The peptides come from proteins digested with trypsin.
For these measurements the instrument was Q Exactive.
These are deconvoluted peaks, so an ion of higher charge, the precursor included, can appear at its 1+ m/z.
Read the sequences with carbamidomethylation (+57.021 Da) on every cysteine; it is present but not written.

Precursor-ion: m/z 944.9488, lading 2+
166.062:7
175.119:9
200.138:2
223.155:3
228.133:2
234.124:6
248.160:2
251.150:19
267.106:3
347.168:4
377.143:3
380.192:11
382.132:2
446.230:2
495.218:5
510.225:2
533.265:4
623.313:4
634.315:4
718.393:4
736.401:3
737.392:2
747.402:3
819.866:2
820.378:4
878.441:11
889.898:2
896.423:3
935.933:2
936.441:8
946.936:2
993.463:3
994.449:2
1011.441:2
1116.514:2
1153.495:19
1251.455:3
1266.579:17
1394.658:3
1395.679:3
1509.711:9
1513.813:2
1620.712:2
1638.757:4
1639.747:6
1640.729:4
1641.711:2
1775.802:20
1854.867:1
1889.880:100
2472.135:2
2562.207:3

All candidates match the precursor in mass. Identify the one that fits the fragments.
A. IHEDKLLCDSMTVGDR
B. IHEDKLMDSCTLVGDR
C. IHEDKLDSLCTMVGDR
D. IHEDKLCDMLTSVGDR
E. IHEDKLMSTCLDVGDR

D

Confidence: firm
Ion assignments:
175.12 y1
223.16 a2
251.15 b2
267.11 internal-HE
347.17 y3
380.19 b3
382.13 internal-HED
446.23 y4
495.22 b4
533.27 y5
623.31 b5
634.32 y6
718.39 b6-H2O
736.40 b6
747.40 y7
819.87 y14^2+
878.44 y8
896.42 b7
935.93 precursor-H2O^2+
936.44 precursor-NH3^2+
993.46 y9
1011.44 b8
1153.50 y10
1266.58 y11
1394.66 y12
1509.71 y13
1620.71 y14-H2O
1638.76 y14
1639.75 y14 iso1
1775.80 y15